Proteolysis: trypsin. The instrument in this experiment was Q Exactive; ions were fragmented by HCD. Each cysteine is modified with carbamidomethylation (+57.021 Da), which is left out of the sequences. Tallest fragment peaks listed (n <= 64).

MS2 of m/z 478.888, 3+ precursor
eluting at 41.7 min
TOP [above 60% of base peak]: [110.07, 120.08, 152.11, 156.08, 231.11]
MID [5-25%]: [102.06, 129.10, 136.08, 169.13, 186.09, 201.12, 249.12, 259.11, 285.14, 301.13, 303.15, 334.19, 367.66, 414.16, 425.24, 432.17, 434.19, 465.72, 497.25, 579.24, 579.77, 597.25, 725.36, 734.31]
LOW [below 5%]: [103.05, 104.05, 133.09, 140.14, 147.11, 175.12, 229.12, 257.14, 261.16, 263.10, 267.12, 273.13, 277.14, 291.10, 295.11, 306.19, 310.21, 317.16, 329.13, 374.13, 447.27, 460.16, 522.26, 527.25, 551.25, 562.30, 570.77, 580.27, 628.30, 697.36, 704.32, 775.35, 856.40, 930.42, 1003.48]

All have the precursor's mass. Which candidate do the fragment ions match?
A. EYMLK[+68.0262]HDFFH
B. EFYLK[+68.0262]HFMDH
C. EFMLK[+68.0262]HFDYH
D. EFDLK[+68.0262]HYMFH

Answer: D

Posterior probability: 90%
Fragment assignments: Imm-F 120.08; y_1 156.08; Imm-H 110.07; y_2 303.15; y_4 597.25; y_5 734.31; y_6^2 465.72; int DL-CO 201.12; int K[+68.0262]H 334.19; y_5^2 367.66; b_2-H2O 259.11; y_3 434.19; a_2 249.12; int HY 301.13; y_8^2 579.77; y_4-H2O 579.24; int DLK[+68.0262] 425.24; y_2-H2O 285.14; int K[+68.0262]HY 497.25; a_1 102.06; int HYM 432.17; Imm-Y 136.08; int DLK[+68.0262]H 562.30; int HY-CO 273.13; y_6 930.42; b_3-H2O 374.13; y_7^2 522.26; int FD 263.10; int LK[+68.0262] 310.21; int YM 295.11; int K[+68.0262]H-CO 306.19; int K[+68.0262]HYM 628.30; int DL 229.12; int LK[+68.0262]H 447.27; int YM-CO 267.12; Imm-M 104.05; y_8-H2O^2 570.77